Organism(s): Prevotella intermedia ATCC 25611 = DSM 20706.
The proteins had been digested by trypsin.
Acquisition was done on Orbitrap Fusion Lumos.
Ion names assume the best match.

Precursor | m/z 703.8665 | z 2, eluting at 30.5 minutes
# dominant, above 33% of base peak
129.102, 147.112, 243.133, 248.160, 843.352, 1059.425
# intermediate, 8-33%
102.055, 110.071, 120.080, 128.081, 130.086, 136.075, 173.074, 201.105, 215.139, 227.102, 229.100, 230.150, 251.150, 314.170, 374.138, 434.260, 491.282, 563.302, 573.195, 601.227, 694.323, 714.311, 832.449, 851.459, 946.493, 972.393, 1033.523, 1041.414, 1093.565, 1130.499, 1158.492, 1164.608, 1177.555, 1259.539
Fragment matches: {"147.112": "y1", "248.160": "y2", "491.282": "y5", "832.449": "y8", "946.493": "y9", "1093.565": "y10", "1164.608": "y11", "243.133": "b2", "314.170": "b3", "129.102": "y1-H2O", "130.086": "y1-NH3", "230.150": "y2-H2O", "215.139": "a2", "102.055": "E immonium", "120.080": "F immonium"}
Best match: IEAFNQNVTAATK
Confidence: 0.99
Other contenders: none close
Chemical formula: C61H99N17O21; Precursor mass error: -1.2 ppm; Bonds covered: 7 of 12; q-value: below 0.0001; Observed mass: 1405.718 Da